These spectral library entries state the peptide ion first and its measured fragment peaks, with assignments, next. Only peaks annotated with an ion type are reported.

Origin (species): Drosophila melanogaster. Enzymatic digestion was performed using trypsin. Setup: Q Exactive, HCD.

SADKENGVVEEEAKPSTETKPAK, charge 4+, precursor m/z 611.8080
102.055 26 Imm-E
129.102 100 y1-H2O
130.086 17 y1-NH3
131.081 18 a2
147.113 18 y1
159.076 18 b2
200.139 24 y2-H2O
201.123 14 y2-NH3
315.202 43 y3
531.242 10 b5
543.813 10 y10^2
634.848 12 y12-H2O^2
643.844 10 y12^2
685.276 12 b7-NH3
702.309 55 b7
708.381 26 y13^2
763.889 12 y14-H2O^2
772.894 28 y14^2
773.380 14 a8
784.342 15 b8-NH3
801.375 31 b8
822.429 13 y15^2
958.522 85 y9
Probability: 0.99

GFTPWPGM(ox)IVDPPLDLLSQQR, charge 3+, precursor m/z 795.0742
101.071 9 Imm-Q
120.081 39 Imm-F
155.081 10 int. PG
159.092 39 Imm-W
175.119 18 y1
177.102 34 a2
201.124 8 int. LS
205.097 29 b2
216.098 9 int. SQ
256.144 29 int. PW-CO
284.138 26 int. PW
288.134 8 b3-H2O
302.117 39 int. PGM(ox)
303.177 8 y2
306.144 16 b3
326.172 18 int. PLD
385.187 10 b4-H2O
415.201 31 int. PGM(ox)I
423.224 33 int. DPPL
431.235 12 y3
514.270 21 int. PGM(ox)IV
518.267 67 y4
535.303 15 y9^2
571.267 8 b5-H2O
583.830 85 y10^2
629.296 60 int. PGM(ox)IVD
631.356 38 y5
744.436 44 y6
859.464 48 y7
972.543 18 y8
1069.601 50 y9
1166.653 100 y10
1281.684 18 y11
Probability: 0.98